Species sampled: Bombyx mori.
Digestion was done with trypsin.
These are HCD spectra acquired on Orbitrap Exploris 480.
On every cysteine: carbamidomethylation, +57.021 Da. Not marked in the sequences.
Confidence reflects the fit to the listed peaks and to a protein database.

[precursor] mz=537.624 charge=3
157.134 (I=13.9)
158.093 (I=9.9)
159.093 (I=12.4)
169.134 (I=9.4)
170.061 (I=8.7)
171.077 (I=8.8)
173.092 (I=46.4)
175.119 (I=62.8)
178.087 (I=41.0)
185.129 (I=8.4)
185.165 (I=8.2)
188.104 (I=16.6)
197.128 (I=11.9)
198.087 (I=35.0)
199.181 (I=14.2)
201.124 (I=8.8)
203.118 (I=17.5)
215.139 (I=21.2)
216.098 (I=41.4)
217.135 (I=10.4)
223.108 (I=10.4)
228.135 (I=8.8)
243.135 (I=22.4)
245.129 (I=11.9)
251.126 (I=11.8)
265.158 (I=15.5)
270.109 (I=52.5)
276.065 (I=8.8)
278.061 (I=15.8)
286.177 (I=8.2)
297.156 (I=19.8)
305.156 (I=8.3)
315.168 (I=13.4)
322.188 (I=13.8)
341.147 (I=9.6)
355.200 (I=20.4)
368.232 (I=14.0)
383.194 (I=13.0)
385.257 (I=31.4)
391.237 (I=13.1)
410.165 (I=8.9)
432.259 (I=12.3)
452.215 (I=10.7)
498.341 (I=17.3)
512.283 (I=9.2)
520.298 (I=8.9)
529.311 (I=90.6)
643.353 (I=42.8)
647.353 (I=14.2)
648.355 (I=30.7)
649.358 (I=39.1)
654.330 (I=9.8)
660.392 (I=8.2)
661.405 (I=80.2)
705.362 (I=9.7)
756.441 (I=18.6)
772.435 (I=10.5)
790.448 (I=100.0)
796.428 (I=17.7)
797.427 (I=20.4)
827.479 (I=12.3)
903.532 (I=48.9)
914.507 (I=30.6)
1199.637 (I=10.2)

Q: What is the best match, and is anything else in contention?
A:
1) NTVPGDISALNPSGIR - 99%

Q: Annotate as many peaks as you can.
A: 175.119 y1+ +R, 432.259 y4+ +SGI, 529.311 y5+ +P, 265.158 y5++, 643.353 y6+ +N, 756.441 y7+ +L, 827.479 y8+ +A, 914.507 y9+ +S, 1199.637 y12+ +GDI, 216.098 b2+ +NT, 315.168 b3+ +V, 158.093 y1-NH3+, 512.283 y5-NH3+, 198.087 b2-H2O+, 297.156 b3-H2O+, 452.215 b5-NH3+, 188.104 a2+, 270.109 internal PGD, 355.200 internal TVPG, 383.194 internal PGDI
Likely co-fragmented peptide: TAIEYIPLR [z=2] - 173.092 b2+, 286.177 b3+, 385.257 y3+, 498.341 y4+, 661.405 y5+, 790.448 y6+, 903.532 y7+